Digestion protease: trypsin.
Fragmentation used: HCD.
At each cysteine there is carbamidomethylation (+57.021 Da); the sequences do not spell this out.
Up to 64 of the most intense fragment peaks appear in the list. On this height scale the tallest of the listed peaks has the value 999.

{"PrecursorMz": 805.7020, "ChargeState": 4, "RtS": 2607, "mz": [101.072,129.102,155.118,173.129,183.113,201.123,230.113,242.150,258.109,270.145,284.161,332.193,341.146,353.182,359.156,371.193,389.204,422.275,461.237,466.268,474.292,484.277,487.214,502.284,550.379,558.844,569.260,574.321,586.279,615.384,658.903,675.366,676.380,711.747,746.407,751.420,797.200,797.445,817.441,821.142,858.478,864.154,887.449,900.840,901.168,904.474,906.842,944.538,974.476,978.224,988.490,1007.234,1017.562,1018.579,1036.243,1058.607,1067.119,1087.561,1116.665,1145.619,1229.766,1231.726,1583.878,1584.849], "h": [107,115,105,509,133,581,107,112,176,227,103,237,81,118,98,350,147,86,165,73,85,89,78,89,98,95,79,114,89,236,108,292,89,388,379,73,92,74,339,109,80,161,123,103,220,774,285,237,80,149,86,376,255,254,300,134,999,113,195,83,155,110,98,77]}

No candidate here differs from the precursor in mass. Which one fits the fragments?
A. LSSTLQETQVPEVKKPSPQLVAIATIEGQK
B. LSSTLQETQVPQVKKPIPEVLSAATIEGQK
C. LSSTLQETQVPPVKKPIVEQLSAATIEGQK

C. Matches (b and y ions) = 22 for A, 24 for B and 26 for C.

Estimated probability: 0.99
Interpreted peaks: 332.193 -> y3; 461.237 -> y4; 574.321 -> y5; 675.366 -> y6; 746.407 -> y7; 817.441 -> y8; 904.474 -> y9; 1017.562 -> y10; 1145.619 -> y11; 1583.878 -> y15; 1018.579 -> y19++; 1067.119 -> y20++; 711.747 -> y20+++; 1116.665 -> y21++; 821.142 -> y23+++; 864.154 -> y24+++; 906.842 -> y25+++; 944.538 -> y26+++; 978.224 -> y27+++; 1007.234 -> y28+++; 1036.243 -> y29+++; 201.123 -> b2; 389.204 -> b4; 502.284 -> b5; 988.490 -> b9; 1087.561 -> b10; 129.102 -> y1-H2O; 887.449 -> y9-NH3; 1058.607 -> y20-NH3++; 183.113 -> b2-H2O; 270.145 -> b3-H2O; 371.193 -> b4-H2O; 484.277 -> b5-H2O; 858.478 -> b16-H2O++; 173.129 -> a2; 474.292 -> a5; 230.113 -> internal TQ; 242.150 -> internal LQ; 258.109 -> internal QE; 341.146 -> internal QET-H2O; 359.156 -> internal QET; 422.275 -> internal PPVK; 487.214 -> internal QETQ; 101.072 -> immonium Q